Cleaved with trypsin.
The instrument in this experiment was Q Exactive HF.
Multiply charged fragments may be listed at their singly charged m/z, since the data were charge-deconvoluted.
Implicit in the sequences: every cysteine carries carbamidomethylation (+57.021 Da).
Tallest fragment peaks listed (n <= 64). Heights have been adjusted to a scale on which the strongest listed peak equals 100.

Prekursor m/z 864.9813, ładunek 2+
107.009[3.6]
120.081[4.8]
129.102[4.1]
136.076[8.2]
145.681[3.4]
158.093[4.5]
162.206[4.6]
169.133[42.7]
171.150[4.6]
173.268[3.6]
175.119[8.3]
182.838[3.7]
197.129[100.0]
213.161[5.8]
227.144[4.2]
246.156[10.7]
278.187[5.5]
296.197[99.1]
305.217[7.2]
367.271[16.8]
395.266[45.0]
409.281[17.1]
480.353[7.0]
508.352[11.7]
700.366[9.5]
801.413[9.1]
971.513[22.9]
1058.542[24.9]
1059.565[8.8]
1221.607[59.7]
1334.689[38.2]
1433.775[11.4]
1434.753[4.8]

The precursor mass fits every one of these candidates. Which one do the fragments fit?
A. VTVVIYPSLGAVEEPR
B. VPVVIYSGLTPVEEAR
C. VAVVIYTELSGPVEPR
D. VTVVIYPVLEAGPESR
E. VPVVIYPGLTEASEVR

Select B (VPVVIYSGLTPVEEAR). Ion matches (b and y): 2 for A, 13 for B, 1 for C, 1 for D and 9 for E.

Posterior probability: 99%
Peaks accounted for:
136.076: imm. Y
158.093: y1-NH3
169.133: a2
175.119: y1
197.129: b2
213.161: internal-VI
246.156: y2
278.187: b3-H2O
296.197: b3
367.271: a4
395.266: b4
409.281: internal-PVVI
480.353: a5
508.352: b5
700.366: y6
801.413: y7
971.513: y9
1058.542: y10
1221.607: y11
1334.689: y12
1433.775: y13